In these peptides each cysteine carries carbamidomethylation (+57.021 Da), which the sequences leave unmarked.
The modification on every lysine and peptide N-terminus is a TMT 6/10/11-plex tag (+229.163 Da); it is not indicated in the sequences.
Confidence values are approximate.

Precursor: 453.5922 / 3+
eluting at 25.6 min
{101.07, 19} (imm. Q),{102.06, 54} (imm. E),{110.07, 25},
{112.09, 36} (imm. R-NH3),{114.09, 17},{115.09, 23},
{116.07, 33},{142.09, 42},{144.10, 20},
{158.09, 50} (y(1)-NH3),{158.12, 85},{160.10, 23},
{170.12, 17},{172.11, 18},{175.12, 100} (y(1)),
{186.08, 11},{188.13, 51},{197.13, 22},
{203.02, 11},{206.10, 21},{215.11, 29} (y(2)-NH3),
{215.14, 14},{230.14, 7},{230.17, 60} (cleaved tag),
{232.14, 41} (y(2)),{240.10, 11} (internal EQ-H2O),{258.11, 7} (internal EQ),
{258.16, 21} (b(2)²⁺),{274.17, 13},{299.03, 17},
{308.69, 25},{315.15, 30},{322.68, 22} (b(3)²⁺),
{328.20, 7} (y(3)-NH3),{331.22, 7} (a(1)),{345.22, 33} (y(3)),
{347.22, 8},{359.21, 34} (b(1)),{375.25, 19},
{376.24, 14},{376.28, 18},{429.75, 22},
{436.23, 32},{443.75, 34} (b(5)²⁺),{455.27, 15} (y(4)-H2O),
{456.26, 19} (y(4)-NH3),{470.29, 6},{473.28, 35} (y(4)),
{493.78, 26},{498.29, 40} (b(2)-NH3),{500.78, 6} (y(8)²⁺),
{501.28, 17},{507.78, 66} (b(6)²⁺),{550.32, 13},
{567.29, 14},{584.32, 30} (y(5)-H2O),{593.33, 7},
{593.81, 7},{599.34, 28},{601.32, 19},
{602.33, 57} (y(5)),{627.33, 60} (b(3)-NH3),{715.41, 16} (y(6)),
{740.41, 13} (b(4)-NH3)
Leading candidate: Q(deam)RELEQLGR [secure]
Calculated monoisotopic mass: 1357.7517 Da
Error: +2.3 ppm
Share of listed intensity explained: 54%
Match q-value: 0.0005
Order not fixed by the main ion series: none

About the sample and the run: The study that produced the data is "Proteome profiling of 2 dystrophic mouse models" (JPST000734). The sample analysed here came from Mus musculus. Enzyme used for proteolysis: trypsin. Fragmentation: HCD; instrument: Q Exactive.